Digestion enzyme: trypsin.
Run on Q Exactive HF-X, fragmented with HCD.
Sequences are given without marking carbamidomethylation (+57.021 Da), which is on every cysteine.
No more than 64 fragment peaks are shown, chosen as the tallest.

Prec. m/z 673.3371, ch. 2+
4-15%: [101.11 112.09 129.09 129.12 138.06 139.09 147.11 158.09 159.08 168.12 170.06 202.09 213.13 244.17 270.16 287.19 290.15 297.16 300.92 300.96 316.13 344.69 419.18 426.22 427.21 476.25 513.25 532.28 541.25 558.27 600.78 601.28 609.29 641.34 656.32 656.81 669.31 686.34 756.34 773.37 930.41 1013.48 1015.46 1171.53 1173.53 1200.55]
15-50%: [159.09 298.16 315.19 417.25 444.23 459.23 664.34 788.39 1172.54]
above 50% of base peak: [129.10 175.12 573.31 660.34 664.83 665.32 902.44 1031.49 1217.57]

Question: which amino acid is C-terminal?
Arginine, written R.

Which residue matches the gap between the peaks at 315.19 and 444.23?
The interval measures 129.04 and matches glutamate (E), residue mass 129.04.

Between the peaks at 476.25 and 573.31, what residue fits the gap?
Here the gap is 97.06, a match for proline (P) with its residue mass of 97.05.

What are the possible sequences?
1. KWENQSPSVDR | 99%

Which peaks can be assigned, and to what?
175.12 -> y1 | 290.15 -> y2 | 476.25 -> y4 | 573.31 -> y5 | 660.34 -> y6 | 788.39 -> y7 | 902.44 -> y8 | 1031.49 -> y9 | 1217.57 -> y10 | 609.29 -> y10++ | 315.19 -> b2 | 444.23 -> b3 | 558.27 -> b4 | 686.34 -> b5 | 773.37 -> b6 | 158.09 -> y1-NH3 | 459.23 -> y4-NH3 | 1013.48 -> y9-H2O | 1200.55 -> y10-NH3 | 600.78 -> y10-NH3++ | 298.16 -> b2-NH3 | 426.22 -> b3-H2O | 541.25 -> b4-NH3 | 669.31 -> b5-NH3 | 756.34 -> b6-NH3 | 101.11 -> a1 | 287.19 -> a2 | 664.34 -> precursor-H2O++ | 664.83 -> precursor-NH3++ | 316.13 -> WE internal | 112.09 -> imm(R-NH3) | 129.12 -> imm(R) | 159.09 -> imm(W) | 601.28 -> y10-NH3++ isotope

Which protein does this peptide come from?
XRE family transcriptional regulator (CKN69_05220, A0A2R8A411, Carnobacterium divergens), residues 34 to 44.

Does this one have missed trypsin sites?
1 missed, following K1.

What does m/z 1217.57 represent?
m/z 1217.57 is due to y10, that is, the last 10 residues (WENQSPSVDR), charge 1+.

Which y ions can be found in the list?
y1, y2, y4, y5, y6, y7, y8, y9 and y10.